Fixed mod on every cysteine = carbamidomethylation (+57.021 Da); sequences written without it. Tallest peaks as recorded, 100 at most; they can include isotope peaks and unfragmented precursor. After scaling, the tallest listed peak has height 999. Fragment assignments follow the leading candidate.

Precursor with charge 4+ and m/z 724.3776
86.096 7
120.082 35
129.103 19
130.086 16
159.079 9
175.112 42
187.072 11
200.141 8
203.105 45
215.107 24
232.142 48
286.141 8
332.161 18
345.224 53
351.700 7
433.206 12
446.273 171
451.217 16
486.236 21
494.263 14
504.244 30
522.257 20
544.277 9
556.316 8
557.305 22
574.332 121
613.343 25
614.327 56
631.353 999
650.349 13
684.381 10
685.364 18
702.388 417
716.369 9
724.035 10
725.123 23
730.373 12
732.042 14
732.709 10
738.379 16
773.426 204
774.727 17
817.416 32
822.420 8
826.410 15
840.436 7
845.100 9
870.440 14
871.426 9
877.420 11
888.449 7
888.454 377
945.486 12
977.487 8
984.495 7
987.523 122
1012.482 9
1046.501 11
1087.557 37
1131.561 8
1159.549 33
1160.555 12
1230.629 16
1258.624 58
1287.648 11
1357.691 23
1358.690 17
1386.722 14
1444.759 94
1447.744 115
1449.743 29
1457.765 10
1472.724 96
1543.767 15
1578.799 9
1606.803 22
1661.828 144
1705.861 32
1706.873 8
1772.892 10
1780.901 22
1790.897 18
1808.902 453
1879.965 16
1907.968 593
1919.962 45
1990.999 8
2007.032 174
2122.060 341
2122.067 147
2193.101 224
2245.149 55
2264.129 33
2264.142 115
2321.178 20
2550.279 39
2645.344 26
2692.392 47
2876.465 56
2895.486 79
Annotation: 232.142 y2; 345.224 y3; 446.273 y4; 574.332 y5; 631.353 y6; 702.388 y7; 351.700 y7++; 773.426 y8; 888.454 y9; 987.523 y10; 494.263 y10++; 2245.149 y20; 2692.392 y24; 203.105 b2; 451.217 b4; 522.257 b5; 650.349 b6; 977.487 b9; 738.379 b13++; 1661.828 b14; 1808.902 b15; 1907.968 b16; 2007.032 b17; 2122.060 b18; 2193.101 b19; 2264.129 b20; 2321.178 b21; 2550.279 b23; 556.316 y5-H2O; 557.305 y5-NH3; 613.343 y6-H2O; 614.327 y6-NH3; 684.381 y7-H2O; 685.364 y7-NH3; 870.440 y9-H2O; 871.426 y9-NH3; 332.161 b3-H2O; 433.206 b4-H2O; 504.244 b5-H2O; 730.373 b7-NH3; 822.420 b14-H2O++; 1790.897 b15-H2O; 945.486 b16-H2O++; 2645.344 b24-H2O; 1780.901 a15; 1879.965 a16; 1447.744 parent++; 187.072 int DA; 200.141 int AK; 286.141 int VDA; 86.096 immonium L/I; 120.082 immonium F
Proposed sequence: TTFTAKPETVQRDWFVVDAAGQTLGR
Certainty: high, 99%
Formula: C129H200N36O40; Calculated mass: 2893.4723 Da; Precursor mass error: +3.1 ppm; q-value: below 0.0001; Observed mass: 2893.481 Da

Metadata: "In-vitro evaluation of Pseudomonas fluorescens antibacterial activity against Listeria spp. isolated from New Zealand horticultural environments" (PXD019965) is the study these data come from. Sample: Pseudomonas fluorescens. Conditions of this sample: material: cells; medium: BHI broth; time: 24 h growth; extract: whole-cell lysate, tryptic digest. Digestion was done with trypsin. Instrument used: TripleTOF 6600.